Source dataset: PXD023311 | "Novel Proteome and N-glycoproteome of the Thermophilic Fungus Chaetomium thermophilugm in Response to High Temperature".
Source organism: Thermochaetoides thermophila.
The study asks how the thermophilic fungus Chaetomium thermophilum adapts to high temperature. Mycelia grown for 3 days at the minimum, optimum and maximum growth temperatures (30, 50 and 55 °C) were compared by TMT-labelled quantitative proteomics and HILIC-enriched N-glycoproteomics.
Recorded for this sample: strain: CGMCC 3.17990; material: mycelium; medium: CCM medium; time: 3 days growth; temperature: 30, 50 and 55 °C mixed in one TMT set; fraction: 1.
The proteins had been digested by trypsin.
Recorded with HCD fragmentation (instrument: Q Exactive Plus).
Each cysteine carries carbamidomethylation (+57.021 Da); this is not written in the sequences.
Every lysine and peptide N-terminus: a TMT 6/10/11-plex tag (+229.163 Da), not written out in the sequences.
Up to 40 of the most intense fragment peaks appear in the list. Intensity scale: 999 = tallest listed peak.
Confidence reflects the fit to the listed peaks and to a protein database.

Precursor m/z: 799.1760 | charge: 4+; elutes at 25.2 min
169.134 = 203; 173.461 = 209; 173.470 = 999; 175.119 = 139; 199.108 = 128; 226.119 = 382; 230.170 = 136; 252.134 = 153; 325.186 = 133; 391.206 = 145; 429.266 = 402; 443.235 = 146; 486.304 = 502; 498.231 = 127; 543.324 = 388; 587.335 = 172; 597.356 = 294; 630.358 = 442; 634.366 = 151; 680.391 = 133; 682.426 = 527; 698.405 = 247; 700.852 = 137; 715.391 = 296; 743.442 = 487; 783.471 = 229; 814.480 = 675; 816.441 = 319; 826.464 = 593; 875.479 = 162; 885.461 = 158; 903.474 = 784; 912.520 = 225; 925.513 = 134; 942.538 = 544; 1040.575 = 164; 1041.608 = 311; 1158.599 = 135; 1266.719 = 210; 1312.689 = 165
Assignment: VSGNQTSPSANQQLAAGSPQVQALSPVATR (very likely, 90%)
Chemical formula: C131[13C]4H226N41[15N]O47 | Calculated monoisotopic mass: 3192.6690 Da | Matched intensity: 52% | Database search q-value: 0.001 | Protein: Mediator complex subunit 15 KIX domain-containing protein (CTHT_0070460, G0SHL5) | Residues: 1249-1278 | Residues the ladder does not order: V1-N4, P8-A10, N11-S18, P19-Q20, P26-T29
Peaks accounted for: y1 (175.119), internal PQ (226.119), tag ion (230.170), internal PQV (325.186), internal PSANQ (498.231), y5 (543.324), b4 (587.335), y6 (630.358), b5 (715.391), y7 (743.442), y8 (814.480), b6 (816.441), a7 (875.479), b7-18 (885.461), b7 (903.474), y9-17 (925.513), y9 (942.538), y10 (1041.608), b10 (1158.599), y12 (1266.719)